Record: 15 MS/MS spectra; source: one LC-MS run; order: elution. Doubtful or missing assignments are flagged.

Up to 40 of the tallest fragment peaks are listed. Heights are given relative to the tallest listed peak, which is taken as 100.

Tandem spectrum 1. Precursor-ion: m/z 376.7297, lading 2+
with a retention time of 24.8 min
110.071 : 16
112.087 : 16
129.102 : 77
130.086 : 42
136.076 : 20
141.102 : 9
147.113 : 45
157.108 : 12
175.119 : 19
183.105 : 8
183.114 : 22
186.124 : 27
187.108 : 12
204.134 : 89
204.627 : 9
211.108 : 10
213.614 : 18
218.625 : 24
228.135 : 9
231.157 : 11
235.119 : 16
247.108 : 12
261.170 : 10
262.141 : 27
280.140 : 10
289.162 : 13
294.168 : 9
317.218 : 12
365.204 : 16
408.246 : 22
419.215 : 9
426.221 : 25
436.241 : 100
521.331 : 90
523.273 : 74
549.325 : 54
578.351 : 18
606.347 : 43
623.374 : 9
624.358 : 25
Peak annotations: 436.241 [b4], 521.331 [a5], 204.134 [y2], 129.102 [y1-H2O], 549.325 [b5], 147.113 [y1], 606.347 [b6], 130.086 [y1-NH3], 186.124 [y2-H2O], 218.625 [b4++], 408.246 [a4], 578.351 [a6], 110.071 [immonium H], 112.087 [immonium R-NH3], 365.204 [b3], 187.108 [y2-NH3], 317.218 [y3], 280.140 [int(HAA)], 419.215 [b4-NH3], 294.168 [b2]
Match: RHAAIGK
Certainty: 50%
Competing matches: RHAALGK (50%)

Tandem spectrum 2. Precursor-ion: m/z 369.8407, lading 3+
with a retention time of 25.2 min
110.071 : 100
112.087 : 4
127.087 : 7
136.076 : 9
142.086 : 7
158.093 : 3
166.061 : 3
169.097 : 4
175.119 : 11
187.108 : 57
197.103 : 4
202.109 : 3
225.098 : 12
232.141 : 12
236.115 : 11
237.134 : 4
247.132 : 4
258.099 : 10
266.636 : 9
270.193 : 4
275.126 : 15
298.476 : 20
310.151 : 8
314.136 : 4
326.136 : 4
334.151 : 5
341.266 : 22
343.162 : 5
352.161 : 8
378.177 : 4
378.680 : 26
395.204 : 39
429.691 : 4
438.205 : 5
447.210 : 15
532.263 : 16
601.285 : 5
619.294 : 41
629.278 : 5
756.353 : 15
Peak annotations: 110.071 [immonium H], 187.108 [a2], 619.294 [y5], 395.204 [y3], 378.680 [y6++], 298.476 [y7+++], 532.263 [y4], 275.126 [int(HH)], 447.210 [y7++], 756.353 [y6], 232.141 [y2], 225.098 [int(HS)], 175.119 [y1], 266.636 [y4++], 136.076 [immonium Y], 352.161 [b3], 310.151 [y5++], 601.285 [y5-H2O], 334.151 [b3-H2O], 438.205 [y7-H2O++], 237.134 [int(VH)], 197.103 [int(HS-CO)], 247.132 [int(HH-CO)], 112.087 [immonium R-NH3], 378.177 [y3-NH3], 158.093 [y1-NH3]
Match: DVHHSHYGR
Certainty: 99%

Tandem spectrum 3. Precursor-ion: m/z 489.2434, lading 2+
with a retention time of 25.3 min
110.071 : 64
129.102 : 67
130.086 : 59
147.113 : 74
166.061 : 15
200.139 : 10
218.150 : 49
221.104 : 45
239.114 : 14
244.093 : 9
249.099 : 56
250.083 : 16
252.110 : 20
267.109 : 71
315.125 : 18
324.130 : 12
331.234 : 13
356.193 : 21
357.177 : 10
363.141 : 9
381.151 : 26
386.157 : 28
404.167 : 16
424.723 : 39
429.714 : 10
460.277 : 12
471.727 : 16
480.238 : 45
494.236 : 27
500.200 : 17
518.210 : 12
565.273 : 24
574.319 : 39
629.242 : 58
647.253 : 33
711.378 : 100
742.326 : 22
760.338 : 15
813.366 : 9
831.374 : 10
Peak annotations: 711.378 [y6], 147.113 [y1], 267.109 [b2], 129.102 [y1-H2O], 110.071 [immonium H], 130.086 [y1-NH3], 629.242 [b5-H2O], 249.099 [b2-H2O], 218.150 [y2], 480.238 [prec-H2O++], 574.319 [y5], 424.723 [y7++], 647.253 [b5], 386.157 [b3-H2O], 494.236 [int(HNEL)], 381.151 [int(HNE)], 742.326 [b6-H2O], 356.193 [y6++], 252.110 [int(HN)], 315.125 [b5-H2O++], 500.200 [b4-H2O], 404.167 [b3], 760.338 [b6], 239.114 [a2], 331.234 [y3], 518.210 [b4], 460.277 [y4], 324.130 [b5++], 357.177 [int(NEL)], 200.139 [y2-H2O], 831.374 [b7], 244.093 [int(NE)], 363.141 [int(HNE-H2O)], 813.366 [b7-H2O]
Match: EHHNELAK
Certainty: 99%

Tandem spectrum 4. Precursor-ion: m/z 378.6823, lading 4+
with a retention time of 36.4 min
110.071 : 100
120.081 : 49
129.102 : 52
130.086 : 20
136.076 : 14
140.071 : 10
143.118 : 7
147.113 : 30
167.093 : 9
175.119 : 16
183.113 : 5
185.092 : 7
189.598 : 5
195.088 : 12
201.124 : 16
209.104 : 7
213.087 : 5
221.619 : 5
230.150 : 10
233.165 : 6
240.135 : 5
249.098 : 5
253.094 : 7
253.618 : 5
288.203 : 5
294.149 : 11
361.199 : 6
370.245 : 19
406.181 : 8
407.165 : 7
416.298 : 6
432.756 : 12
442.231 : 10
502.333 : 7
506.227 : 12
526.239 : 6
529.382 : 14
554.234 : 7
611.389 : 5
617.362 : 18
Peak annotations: 110.071 [immonium H], 129.102 [y1-H2O], 120.081 [immonium F], 147.113 [y1], 130.086 [y1-NH3], 195.088 [int(GH)], 506.227 [y4], 294.149 [y2], 230.150 [y2-CH4SO], 442.231 [y4-CH4SO], 167.093 [int(GH-CO)], 406.181 [b4-H2O], 407.165 [b4-NH3], 554.234 [b5-NH3], 213.087 [b2-NH3], 253.618 [y4++], 221.619 [y4-CH4SO++]
Match: QTGHFLQGHPDM(ox)K
Certainty: 90%

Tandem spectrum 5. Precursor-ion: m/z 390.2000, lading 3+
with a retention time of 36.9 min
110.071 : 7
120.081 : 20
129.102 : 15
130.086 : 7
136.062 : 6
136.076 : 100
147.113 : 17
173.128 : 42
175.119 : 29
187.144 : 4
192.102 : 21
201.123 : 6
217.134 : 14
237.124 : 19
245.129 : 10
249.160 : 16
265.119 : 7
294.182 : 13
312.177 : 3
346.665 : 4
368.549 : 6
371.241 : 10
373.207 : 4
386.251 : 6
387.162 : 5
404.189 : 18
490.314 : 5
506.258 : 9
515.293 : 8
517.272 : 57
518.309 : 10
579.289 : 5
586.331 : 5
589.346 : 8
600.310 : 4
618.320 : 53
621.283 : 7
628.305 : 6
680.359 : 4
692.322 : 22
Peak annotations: 136.076 [immonium Y], 173.128 [a2], 175.119 [y1], 692.322 [y6], 506.258 [y4], 110.071 [immonium H], 621.283 [y5], 201.123 [b2], 346.665 [y6++], 312.177 [y2]
Match: SIYIADGHHR
Certainty: 99%
Likely co-fragmented peptide: RITFAEM(ox)KR, 3+, precursor 389.88. Ions: 371.241 [b3], 518.309 [b4], 579.289 [y4], 589.346 [b5]

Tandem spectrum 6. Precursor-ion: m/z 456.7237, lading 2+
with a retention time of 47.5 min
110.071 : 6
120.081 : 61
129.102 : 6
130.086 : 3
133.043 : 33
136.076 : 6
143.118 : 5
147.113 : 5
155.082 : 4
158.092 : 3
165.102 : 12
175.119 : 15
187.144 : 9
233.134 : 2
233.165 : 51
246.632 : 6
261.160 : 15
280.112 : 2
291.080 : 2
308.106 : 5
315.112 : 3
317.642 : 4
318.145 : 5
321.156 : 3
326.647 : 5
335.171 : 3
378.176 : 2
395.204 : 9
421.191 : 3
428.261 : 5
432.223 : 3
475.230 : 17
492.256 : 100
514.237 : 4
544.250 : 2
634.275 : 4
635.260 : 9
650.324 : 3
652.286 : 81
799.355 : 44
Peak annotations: 492.256 [y4], 652.286 [y5], 120.081 [immonium F], 233.165 [a2], 799.355 [y6], 133.043 [immonium C(cam)], 475.230 [y4-NH3], 175.119 [y1], 261.160 [b2], 395.204 [y3], 635.260 [y5-NH3], 136.076 [immonium Y], 246.632 [y4++], 308.106 [int(FC(cam))], 326.647 [y5++], 318.145 [int(PGY)], 155.082 [int(PG)], 158.092 [y1-NH3], 315.112 [int(C(cam)PG)], 421.191 [b3], 321.156 [y2-NH3], 378.176 [y3-NH3], 280.112 [int(FC(cam)-CO)]
Match: IFC(cam)PGYR
Certainty: 98%

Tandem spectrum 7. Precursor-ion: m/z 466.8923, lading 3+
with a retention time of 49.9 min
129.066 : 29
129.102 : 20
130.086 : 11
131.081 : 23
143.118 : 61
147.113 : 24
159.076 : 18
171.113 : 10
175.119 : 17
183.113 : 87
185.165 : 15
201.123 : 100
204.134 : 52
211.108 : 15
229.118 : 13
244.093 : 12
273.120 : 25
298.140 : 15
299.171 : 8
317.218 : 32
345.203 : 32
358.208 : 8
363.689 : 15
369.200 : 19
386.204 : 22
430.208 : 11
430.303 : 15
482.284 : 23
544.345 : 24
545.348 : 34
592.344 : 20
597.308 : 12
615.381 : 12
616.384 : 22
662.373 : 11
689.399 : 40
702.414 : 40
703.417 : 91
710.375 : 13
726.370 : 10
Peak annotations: 143.118 [a2], 482.284 [y4], 369.200 [y3], 175.119 [y1], 363.689 [y6++], 662.373 [y6-CH4SO], 171.113 [b2], 726.370 [y6], 299.171 [b3]
Match: GLQEMNPM(ox)LGHR
Certainty: 90%
Competing matches: GLQEM(ox)NPMLGHR (10%)

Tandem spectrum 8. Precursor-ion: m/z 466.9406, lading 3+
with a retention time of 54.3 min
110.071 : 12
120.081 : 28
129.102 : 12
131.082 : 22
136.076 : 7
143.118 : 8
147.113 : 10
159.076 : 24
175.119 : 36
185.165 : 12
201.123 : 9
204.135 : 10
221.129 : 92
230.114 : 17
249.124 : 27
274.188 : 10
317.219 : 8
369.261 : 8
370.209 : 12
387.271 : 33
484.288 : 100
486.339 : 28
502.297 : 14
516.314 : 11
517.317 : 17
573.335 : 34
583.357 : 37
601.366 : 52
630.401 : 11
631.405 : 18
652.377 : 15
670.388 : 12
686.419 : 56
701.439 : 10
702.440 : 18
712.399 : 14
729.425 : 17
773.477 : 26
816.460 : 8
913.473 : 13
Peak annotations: 484.288 [b4], 601.366 [y5], 583.357 [b5], 175.119 [y1], 387.271 [y3], 486.339 [y4], 729.425 [y6], 652.377 [b6-H2O], 712.399 [y6-NH3], 913.473 [b8], 670.388 [b6], 274.188 [y2], 816.460 [y7], 369.261 [b3]
Match: RLVDVSQDVIVR
Certainty: 99%

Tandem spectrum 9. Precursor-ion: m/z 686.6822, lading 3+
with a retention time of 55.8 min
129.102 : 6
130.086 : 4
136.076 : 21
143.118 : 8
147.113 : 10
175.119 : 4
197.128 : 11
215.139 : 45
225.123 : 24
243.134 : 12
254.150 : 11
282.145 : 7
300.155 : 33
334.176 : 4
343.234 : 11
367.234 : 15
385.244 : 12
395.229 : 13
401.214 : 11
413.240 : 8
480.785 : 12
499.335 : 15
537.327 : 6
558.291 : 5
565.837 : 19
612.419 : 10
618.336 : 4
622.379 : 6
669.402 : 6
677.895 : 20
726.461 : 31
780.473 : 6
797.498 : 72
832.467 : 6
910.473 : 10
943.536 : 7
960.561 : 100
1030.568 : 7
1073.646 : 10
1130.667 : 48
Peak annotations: 401.214 [y3], 910.473 [y8], 175.119 [y1]
Match: KAEPFM(ox)VTVEPNNAIPER
Certainty: 60%
Likely co-fragmented peptide: ELGLYANIRPVK, 2+, precursor 686.90. Ions: 147.113 [y1], 243.134 [b2], 300.155 [b3], 343.234 [y3], 413.240 [b4], 499.335 [y4], 612.419 [y5], 726.461 [y6], 797.498 [y7], 960.561 [y8], 1030.568 [b9], 1073.646 [y9], 1130.667 [y10]

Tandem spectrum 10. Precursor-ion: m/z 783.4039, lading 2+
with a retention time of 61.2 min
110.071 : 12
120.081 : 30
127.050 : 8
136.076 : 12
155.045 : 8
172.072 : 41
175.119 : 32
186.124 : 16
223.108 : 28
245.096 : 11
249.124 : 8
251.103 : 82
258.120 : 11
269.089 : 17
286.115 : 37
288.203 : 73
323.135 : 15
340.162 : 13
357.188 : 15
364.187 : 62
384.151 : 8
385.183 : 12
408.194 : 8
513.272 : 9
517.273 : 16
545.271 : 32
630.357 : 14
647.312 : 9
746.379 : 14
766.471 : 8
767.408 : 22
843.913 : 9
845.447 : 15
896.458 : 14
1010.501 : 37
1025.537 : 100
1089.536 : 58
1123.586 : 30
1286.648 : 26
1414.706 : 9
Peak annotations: 1025.537 [y9-CH4SO], 251.103 [b2], 364.187 [b3], 1089.536 [y9], 545.271 [y9++], 175.119 [y1], 223.108 [a2], 845.447 [y7], 746.379 [y6], 136.076 [immonium Y], 647.312 [y5], 513.272 [y9-CH4SO++]
Match: SYLIPM(ox)VVEQTNR
Certainty: 99%
Likely co-fragmented peptide: GNNVFEGSGAQYLNEHLNDLR, 3+, precursor 783.04. Ions: 172.072 [b2], 286.115 [b3], 288.203 [y2], 385.183 [b4], 517.273 [y4], 630.357 [y5], 896.458 [y7], 1010.501 [y8], 1123.586 [y9], 1286.648 [y10], 1414.706 [y11]

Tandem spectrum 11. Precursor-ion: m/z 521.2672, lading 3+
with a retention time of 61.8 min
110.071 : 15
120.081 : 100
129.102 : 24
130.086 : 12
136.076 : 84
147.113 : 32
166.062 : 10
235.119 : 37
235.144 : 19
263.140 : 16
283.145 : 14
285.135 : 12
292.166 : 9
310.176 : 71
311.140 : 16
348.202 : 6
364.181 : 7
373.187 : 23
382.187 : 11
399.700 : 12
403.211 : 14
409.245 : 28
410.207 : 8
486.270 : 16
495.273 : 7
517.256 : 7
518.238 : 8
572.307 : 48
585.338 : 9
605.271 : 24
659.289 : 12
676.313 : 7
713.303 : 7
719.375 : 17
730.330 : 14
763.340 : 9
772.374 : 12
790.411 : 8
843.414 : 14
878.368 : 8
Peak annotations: 120.081 [immonium F], 136.076 [immonium Y], 310.176 [y2], 572.307 [y4], 235.119 [int(PH)], 147.113 [y1], 409.245 [y3], 129.102 [y1-H2O], 235.144 [int(YV-CO)], 719.375 [y5], 311.140 [int(FY)], 263.140 [int(YV)], 110.071 [immonium H], 730.330 [int(PHFYNA)], 843.414 [b7], 283.145 [int(FY-CO)], 285.135 [int(HF)], 772.374 [b6], 130.086 [y1-NH3], 659.289 [int(PHFYN)], 382.187 [int(PHF)], 292.166 [y2-H2O], 790.411 [y6], 410.207 [int(FYV)], 495.273 [b4], 348.202 [b3]
Match: IPHFYNAFYVYK
Certainty: 99%

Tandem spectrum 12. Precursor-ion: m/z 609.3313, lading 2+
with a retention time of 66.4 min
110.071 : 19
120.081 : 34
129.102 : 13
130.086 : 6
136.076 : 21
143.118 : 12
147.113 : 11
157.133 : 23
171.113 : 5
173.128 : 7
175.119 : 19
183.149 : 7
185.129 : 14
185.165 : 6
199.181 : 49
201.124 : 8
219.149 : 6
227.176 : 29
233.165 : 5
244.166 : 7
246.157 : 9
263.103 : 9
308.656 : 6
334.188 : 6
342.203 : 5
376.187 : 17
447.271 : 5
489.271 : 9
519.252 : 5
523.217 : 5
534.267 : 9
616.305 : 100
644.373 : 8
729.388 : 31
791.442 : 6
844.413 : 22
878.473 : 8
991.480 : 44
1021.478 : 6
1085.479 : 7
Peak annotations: 616.305 [y6], 199.181 [a2], 991.480 [y9], 120.081 [immonium F], 729.388 [y7], 227.176 [b2], 844.413 [y8], 175.119 [y1], 376.187 [int(LFD)], 263.103 [int(FD)], 246.157 [y2], 489.271 [b4], 308.656 [y6++], 519.252 [y5]
Match: LLFDLPGSEAR
Certainty: 99%

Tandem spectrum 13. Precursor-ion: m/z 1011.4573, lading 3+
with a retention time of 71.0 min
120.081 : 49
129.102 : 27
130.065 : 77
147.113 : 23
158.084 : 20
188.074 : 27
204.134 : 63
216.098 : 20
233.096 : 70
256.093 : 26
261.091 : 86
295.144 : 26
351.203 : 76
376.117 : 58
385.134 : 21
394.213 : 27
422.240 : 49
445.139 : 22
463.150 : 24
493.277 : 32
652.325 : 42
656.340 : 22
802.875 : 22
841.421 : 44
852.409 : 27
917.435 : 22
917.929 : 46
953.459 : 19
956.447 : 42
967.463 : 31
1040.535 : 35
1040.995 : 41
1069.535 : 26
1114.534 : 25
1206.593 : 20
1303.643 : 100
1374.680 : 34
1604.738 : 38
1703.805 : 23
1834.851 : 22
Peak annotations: 1303.643 [y12], 261.091 [b2], 351.203 [y3], 233.096 [a2], 204.134 [y2], 376.117 [b3], 422.240 [y4], 120.081 [immonium F], 917.929 [y17++ isotope], 841.421 [y8], 652.325 [y12++], 956.447 [y9], 1374.680 [y13], 493.277 [y5], 129.102 [y1-H2O], 394.213 [int(FFV)], 295.144 [int(FF)], 1069.535 [y10], 463.150 [b4], 147.113 [y1], 656.340 [y6], 445.139 [b4-H2O], 917.435 [y17++], 1206.593 [y11], 216.098 [int(SQ)]
Match: MEDSAGSQFFVMVNDAPHLDGQYAAFGK
Certainty: 99%

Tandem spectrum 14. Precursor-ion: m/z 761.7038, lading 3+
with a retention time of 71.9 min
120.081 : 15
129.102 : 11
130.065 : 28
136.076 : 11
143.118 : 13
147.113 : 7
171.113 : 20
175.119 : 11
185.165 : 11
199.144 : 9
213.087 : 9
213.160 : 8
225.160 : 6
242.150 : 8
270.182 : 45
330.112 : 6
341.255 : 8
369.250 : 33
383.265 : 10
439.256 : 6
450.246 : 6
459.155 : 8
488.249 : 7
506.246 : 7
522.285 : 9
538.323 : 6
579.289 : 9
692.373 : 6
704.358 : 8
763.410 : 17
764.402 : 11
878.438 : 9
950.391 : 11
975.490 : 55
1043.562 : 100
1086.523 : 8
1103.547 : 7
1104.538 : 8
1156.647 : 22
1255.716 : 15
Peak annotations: 975.490 [y8], 763.410 [y6], 120.081 [immonium F], 950.391 [b9-H2O], 175.119 [y1], 579.289 [y4], 878.438 [y7], 1086.523 [y9-NH3], 1103.547 [y9], 488.249 [y8++], 450.246 [y3], 692.373 [y5]
Match: MGDTVTFESVIQPDALEFQR
Certainty: 90%

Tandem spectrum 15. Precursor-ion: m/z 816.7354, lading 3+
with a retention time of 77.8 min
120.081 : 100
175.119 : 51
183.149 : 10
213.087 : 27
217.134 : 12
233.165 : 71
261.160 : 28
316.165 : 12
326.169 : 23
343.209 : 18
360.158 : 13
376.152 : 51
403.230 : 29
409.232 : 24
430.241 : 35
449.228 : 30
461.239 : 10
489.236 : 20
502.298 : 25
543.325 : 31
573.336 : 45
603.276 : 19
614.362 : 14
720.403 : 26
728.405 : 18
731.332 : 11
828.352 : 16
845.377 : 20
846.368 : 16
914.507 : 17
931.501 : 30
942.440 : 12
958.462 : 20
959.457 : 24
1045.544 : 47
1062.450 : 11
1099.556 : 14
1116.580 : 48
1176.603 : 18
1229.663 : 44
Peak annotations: 120.081 [immonium F], 175.119 [y1], 376.152 [b3], 430.241 [y4], 543.325 [y5], 326.169 [int(DPI)], 489.236 [b4], 603.276 [b5], 1176.603 [y11], 728.405 [y7], 343.209 [y3], 914.507 [y9], 614.362 [y6], 1062.450 [b9], 461.239 [a4]
Match: M(ox)DIINWSADPIDFVSNALSPAR
Certainty: 99%

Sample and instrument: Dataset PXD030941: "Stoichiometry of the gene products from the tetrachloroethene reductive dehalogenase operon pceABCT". The sample material stems from Dehalobacter restrictus. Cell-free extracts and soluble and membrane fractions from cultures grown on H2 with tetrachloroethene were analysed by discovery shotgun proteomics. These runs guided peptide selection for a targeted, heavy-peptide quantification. The digesting enzyme was trypsin. Recorded with HCD fragmentation (instrument: Orbitrap Exploris 480).